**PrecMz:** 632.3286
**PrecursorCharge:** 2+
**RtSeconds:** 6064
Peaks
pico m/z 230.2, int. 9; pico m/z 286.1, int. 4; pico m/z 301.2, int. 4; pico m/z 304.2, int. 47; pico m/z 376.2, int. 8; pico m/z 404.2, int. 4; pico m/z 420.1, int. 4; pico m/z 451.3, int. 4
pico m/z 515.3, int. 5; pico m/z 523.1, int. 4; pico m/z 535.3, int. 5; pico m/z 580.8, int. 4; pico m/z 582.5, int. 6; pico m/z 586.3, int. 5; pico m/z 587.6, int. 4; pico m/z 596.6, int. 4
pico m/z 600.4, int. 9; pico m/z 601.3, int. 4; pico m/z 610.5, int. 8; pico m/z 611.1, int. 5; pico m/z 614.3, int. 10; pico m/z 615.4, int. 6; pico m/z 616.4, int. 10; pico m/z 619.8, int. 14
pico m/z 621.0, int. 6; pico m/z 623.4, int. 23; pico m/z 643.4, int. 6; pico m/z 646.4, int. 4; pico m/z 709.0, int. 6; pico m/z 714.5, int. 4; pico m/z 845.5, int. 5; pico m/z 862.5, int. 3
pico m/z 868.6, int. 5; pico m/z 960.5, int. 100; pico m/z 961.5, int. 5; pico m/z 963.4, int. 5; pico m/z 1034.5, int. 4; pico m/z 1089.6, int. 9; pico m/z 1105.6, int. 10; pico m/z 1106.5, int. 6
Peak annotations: 304.2 [y2], 862.5 [y7], 963.4 [y8], 301.2 [b1], 515.3 [b3], 643.4 [b4], 714.5 [b5], 845.5 [b6], 960.5 [b7], 1089.6 [b8], 286.1 [y2-H2O], 623.4 [p-H2O^2], 961.5 [b7 iso1]
Best match: [+229.1629]-ATLQAMDER (confidence 0.99)
Mods: a TMT 6/10/11-plex tag on the N-terminus
Theoretical neutral mass: 1262.6492 Da
Explained intensity: 57%
Source protein: Kynurenine--oxoglutarate transaminase 1 (Kyat1, Q08415)
Protein positions: 406-414
Protein's organism: Rattus norvegicus
Order taken from the database: none

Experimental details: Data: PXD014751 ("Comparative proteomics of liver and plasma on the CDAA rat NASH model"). Organism(s): Rattus norvegicus. Sample details: strain: Han Wistar (RjHan:WI); time: 12 weeks on diet; diet: CDAA and CSAA animals mixed in one TMT plex. Protein digestion was performed with trypsin. Setup: Orbitrap Fusion Lumos, CID. The fragment scans are low resolution (about ±0.5 m/z).